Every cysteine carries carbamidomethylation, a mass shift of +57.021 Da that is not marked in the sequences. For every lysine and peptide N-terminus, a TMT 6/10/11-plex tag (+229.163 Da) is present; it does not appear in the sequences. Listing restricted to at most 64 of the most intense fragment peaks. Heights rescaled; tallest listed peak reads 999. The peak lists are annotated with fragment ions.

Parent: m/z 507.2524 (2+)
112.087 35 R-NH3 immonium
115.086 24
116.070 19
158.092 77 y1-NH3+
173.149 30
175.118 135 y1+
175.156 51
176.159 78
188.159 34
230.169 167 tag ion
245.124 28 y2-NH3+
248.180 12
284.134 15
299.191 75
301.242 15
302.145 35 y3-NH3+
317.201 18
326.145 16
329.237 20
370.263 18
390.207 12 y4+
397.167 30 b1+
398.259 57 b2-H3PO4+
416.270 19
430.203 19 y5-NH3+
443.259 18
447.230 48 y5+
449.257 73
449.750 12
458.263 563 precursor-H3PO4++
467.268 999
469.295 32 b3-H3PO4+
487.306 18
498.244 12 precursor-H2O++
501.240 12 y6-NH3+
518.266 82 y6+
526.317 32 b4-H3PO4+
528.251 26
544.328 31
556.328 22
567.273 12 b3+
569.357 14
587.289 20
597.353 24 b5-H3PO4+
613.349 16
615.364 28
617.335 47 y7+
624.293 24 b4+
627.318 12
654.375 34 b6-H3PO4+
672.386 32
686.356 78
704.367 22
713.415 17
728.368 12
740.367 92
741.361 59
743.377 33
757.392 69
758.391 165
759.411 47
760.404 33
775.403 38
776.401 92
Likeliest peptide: S[Phospho]VAGAGSR
Confidence: 0.99
Elemental formula: C35[13C]4H70N12[15N]O16P | Calculated monoisotopic mass: 1012.4906 Da | Mass error: -0.3 ppm | Cleavages seen: 5 of 7 | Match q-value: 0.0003 | Stretches of unproven order: A5-S7

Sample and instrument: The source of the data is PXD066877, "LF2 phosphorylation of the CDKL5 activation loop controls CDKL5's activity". The origin of the sample is Chlamydomonas reinhardtii. Sample details: method: TMT 6-plex, Q Exactive Plus. Proteins were cut into peptides with trypsin. Fragmentation method: HCD.